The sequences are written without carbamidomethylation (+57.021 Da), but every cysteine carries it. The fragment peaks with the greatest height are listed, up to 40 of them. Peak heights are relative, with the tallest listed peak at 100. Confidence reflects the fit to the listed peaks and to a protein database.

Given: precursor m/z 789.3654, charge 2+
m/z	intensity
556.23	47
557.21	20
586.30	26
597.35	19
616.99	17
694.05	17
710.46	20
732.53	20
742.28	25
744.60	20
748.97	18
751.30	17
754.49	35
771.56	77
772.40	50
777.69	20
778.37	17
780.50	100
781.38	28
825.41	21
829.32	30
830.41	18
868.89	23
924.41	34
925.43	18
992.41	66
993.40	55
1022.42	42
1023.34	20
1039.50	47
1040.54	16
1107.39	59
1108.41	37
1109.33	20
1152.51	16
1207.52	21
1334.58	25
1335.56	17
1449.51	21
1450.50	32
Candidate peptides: {"KDGAVDYSADFFSR": "99%"}
Elemental formula: C70H100N18O24; Monoisotopic mass: 1576.7158 Da; Bond coverage: 7 of 13; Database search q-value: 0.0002; Order not fixed by the main ion series: G3-V5, A9-D10, F11-R14
Identified fragments: 556.23 y4, 557.21 y4 M+1, 586.30 b6, 742.28 y6, 780.50 prec-H2O(2+), 829.32 y7, 830.41 y7 M+1, 992.41 y8, 1022.42 b10, 1023.34 b10 M+1, 1107.39 y9, 1108.41 y9 M+1, 1152.51 b11-NH3, 1334.58 y12, 1335.56 y12 M+1, 1449.51 y13

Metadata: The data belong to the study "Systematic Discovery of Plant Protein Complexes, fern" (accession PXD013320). Biological source: Ceratopteris richardii. The sample: run type: fraction series; material: frond extract; extract: native extract, size exclusion chromatography. Enzyme used for proteolysis: trypsin. Recorded on Orbitrap Fusion. Fragment tolerance: 0.5 m/z.